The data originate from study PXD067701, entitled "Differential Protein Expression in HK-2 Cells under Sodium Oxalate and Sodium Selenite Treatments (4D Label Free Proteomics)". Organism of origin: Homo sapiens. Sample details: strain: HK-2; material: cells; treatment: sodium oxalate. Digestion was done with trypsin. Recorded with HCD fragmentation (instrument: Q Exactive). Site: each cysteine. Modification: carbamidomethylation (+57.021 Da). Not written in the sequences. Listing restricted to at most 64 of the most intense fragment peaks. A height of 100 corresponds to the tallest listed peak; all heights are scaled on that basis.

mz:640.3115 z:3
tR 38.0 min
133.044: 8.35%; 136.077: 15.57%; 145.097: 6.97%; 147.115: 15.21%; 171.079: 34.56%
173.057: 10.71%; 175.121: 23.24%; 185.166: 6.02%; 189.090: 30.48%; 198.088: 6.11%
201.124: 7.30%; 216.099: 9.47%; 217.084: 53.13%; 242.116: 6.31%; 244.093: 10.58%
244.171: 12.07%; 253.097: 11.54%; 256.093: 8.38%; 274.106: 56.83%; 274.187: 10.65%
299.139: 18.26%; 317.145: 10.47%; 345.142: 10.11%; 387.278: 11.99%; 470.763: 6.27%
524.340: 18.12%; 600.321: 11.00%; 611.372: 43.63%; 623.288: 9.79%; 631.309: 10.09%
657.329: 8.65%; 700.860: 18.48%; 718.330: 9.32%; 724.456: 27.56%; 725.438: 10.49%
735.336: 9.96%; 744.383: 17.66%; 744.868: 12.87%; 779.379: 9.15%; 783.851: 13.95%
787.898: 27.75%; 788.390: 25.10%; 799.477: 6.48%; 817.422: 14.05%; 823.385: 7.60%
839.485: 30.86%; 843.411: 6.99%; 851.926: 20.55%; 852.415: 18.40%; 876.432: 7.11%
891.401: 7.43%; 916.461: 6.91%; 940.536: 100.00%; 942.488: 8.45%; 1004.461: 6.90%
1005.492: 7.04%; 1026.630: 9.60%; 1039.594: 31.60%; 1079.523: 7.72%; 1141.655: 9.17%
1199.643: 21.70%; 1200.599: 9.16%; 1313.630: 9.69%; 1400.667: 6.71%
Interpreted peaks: y1 +R at 175.121; y2 +V at 274.187; y3 +L at 387.278; y4 +H at 524.340; y5 +S at 611.372; y6 +I at 724.456; y7 +D at 839.485; y8 +T at 940.536; y8²⁺ at 470.763; y9 +V at 1039.594; y10 +C at 1199.643; y10²⁺ at 600.321; y11²⁺ +N at 657.329; y12²⁺ +S at 700.860; y13²⁺ +S at 744.383; y14²⁺ +S at 787.898; y16²⁺ +GA at 851.926; b2 +TD at 217.084; b3 +G at 274.106; b4 +A at 345.142; b16²⁺ at 823.385; y14-NH3²⁺ at 779.379; y16-NH3²⁺ at 843.411; b3-H2O at 256.093; a2 at 189.090; int. DG at 173.057; int. GAS-H2O at 198.088; int. VT at 201.124; int. GAS at 216.099; C(cam) immonium at 133.044
Assignment: TDGASSSNCVTDISHLVR (prob. 0.99)
Chemical formula: C76H127N25O31S | Precursor error: +14.4 ppm | Explained intensity: 63% | Bond coverage: 16 of 17 | Source protein: Nuclear autoantigenic sperm protein (NASP, P49321) | Position in protein: 700-717 | Specificity: one end was not made by the enzyme | Residues whose order the peaks leave open: T1-D2